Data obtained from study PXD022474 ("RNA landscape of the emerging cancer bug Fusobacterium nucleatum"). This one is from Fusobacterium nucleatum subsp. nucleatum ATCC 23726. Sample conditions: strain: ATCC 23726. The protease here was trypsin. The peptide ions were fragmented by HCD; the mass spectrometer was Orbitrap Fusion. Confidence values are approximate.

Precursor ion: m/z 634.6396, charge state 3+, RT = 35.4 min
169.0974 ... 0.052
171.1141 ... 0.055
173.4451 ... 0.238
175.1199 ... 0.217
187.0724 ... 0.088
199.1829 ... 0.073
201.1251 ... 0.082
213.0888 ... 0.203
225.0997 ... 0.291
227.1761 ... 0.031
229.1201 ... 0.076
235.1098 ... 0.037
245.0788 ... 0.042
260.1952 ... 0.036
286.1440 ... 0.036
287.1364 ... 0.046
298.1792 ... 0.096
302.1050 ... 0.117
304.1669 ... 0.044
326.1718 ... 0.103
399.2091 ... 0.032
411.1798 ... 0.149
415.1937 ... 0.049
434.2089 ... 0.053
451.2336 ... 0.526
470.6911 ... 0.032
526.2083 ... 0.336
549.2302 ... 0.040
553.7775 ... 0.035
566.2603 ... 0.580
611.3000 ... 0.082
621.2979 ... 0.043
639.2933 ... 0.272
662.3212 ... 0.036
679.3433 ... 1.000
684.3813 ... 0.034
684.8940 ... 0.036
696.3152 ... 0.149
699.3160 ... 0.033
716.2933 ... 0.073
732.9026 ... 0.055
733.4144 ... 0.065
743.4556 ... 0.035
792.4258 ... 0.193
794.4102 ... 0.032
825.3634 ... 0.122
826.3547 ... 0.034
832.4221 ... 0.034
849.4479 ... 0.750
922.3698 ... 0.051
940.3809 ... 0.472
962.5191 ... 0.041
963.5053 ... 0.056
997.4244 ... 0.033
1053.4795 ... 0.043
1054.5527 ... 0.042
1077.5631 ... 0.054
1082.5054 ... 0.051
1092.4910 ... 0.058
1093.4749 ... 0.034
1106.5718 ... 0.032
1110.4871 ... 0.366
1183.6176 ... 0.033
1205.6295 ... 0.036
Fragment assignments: int. IG = 171.1141, y1 = 175.1199, int. GE = 187.0724, int. IL-CO = 199.1829, int. DI-CO = 201.1251, b2 = 225.0997, int. IL = 227.1761, int. DI = 229.1201, int. ED = 245.0788, int. DIG = 286.1440, y2-NH3 = 287.1364, y2 = 304.1669, b3 = 411.1798, y3-NH3 = 434.2089, y3 = 451.2336, b8++ = 470.6911, b4 = 526.2083, y4-NH3 = 549.2302, y4 = 566.2603, a5 = 611.3000, b5 = 639.2933, y5-NH3 = 662.3212, y5 = 679.3433, b6 = 696.3152, y6 = 792.4258, b7 = 825.3634, y7-NH3 = 832.4221, y7 = 849.4479, b8-H2O = 922.3698, b8 = 940.3809, b9 = 1053.4795, y9 = 1077.5631, b10-H2O = 1092.4910, b10 = 1110.4871
Sequence: SHWDIGEDLGILDFER, 0.99
Calculated monoisotopic mass: 1900.8955 Da
Intensity explained: 78%
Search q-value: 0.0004
Taxon: Fusobacterium nucleatum
Measured neutral mass: 1900.897 Da
Residues whose order the peaks leave open: S1-H2